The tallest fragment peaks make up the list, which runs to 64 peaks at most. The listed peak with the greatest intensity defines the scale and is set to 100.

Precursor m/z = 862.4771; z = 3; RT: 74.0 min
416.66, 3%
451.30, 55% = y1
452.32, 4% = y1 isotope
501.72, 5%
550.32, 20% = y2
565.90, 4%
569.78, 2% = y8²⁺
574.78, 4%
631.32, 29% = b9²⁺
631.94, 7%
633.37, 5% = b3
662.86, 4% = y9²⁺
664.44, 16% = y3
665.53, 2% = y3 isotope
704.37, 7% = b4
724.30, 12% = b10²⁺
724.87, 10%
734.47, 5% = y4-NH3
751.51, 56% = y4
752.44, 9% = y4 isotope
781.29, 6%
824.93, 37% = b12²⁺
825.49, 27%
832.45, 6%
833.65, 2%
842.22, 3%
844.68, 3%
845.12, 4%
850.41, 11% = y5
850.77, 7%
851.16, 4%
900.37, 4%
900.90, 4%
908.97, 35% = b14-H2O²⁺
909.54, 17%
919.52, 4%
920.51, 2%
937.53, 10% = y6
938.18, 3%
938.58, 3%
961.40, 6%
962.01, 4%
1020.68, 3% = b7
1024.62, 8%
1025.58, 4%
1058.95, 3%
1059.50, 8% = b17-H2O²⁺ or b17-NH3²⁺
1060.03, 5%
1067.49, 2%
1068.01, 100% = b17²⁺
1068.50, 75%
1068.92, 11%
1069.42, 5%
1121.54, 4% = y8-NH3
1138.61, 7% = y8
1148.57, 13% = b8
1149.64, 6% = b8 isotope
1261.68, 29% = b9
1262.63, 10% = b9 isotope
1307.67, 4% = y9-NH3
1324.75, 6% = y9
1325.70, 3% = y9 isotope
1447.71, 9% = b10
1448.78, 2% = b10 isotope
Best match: [TMTpro]-SQIAQSTQIWNSSVSNVK[TMTpro]
ID confidence: 99%
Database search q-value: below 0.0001
Source protein: Extracellular small neutral protease (KY5_3479, A0A291QAH0)
Location: 97-114
Protein's organism: Streptomyces formicae
Precursor neutral mass: 2584.409 Da
Residues whose order the peaks leave open: S1-I3, Q5-T7, N11-S12

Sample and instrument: Species sampled: Streptomyces formicae. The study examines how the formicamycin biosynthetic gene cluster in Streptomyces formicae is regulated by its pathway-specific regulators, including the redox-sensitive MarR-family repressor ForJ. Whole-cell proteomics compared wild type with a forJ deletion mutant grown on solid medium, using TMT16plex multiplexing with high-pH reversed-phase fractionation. Experimental condition: material: whole-cell biomass; medium: SFM agar; time: 5 days growth. Digestion enzyme: trypsin. The peptide ions were fragmented by CID; the mass spectrometer was Orbitrap Eclipse. MS2 resolution: low (0.5 m/z tolerance).